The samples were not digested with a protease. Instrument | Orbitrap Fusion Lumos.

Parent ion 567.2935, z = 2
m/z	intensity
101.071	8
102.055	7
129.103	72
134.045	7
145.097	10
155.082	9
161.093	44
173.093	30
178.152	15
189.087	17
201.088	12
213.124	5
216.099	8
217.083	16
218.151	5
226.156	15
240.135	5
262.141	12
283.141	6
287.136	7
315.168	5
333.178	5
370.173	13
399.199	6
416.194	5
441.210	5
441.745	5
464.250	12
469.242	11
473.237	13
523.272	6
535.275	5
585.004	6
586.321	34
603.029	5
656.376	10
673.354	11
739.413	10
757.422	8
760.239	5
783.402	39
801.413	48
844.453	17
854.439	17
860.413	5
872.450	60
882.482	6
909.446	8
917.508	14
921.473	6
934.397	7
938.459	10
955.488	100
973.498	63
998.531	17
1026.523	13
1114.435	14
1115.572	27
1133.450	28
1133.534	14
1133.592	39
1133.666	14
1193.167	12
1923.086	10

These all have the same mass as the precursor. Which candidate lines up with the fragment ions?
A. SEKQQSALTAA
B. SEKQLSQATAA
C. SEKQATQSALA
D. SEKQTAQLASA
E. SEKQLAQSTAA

Final answer: B, SEKQLSQATAA. Matches (b and y ions) = 7 for A, 11 for B, 4 for C, 3 for D and 8 for E.

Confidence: 99%
Fragment ions: y2 (161.093) | y3 (262.141) | y4 (333.178) | y9 (917.508) | b2 (217.083) | b4 (473.237) | b5 (586.321) | b6 (673.354) | b7 (801.413) | b8 (872.450) | b9 (973.498) | y4-H2O (315.168) | b7-H2O (783.402) | b8-H2O (854.439) | b9-H2O (955.488) | b10-H2O (1026.523) | a2 (189.087) | a8 (844.453) | internal-AT-CO (145.097) | internal-AT-H2O (155.082) | internal-AT (173.093) | internal-SQ (216.099) | internal-SQA (287.136) | imm. Q (101.071) | imm. E (102.055)